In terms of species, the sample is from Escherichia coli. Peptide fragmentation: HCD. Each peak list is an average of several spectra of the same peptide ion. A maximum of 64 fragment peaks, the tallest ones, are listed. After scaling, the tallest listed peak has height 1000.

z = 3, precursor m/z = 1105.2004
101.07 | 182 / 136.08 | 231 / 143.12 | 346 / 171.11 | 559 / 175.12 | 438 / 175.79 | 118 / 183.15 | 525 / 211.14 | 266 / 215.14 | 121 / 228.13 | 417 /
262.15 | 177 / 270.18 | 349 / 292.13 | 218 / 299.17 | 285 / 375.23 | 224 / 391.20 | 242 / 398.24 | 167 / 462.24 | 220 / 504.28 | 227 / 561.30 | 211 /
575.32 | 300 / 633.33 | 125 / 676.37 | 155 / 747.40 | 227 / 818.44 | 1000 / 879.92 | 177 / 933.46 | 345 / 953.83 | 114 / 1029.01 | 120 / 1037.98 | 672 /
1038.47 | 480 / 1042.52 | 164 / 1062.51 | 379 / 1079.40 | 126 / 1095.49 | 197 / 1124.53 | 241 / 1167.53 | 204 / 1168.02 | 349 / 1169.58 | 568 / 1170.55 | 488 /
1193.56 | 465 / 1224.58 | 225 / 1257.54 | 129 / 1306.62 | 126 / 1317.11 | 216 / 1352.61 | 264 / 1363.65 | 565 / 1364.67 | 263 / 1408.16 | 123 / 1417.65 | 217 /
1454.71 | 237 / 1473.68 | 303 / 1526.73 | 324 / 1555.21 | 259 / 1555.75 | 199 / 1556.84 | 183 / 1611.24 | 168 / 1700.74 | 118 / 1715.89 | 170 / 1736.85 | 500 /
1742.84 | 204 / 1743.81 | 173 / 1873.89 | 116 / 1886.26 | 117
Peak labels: y1 +R (175.12); y2 +S (262.15); y3 +I (375.23); y5 +AE (575.32); y6 +T (676.37); y7 +A (747.40); y8 +A (818.44); y9 +D (933.46); y10 +E (1062.51); y11 +M (1193.56); y12 +L (1306.62); y13 +G (1363.65); y14 +Y (1526.73); y16 +PI (1736.85); b2 +VQ (228.13); b3 +Y (391.20); b4 +I (504.28); b5 +E (633.33); imm. Q (101.07); imm. Y (136.08); y13 iso1 (1364.67)
Peptide: VQYIEAWISGNGC(+57.02)VPIYGLMEDAATAEISR
Probability: 99%
Alternative assignments: nothing close
Calculated mass: 3312.5795 Da | From protein: Malate synthase A (aceB, P08997) | Residues: 426-455 | Species: Escherichia coli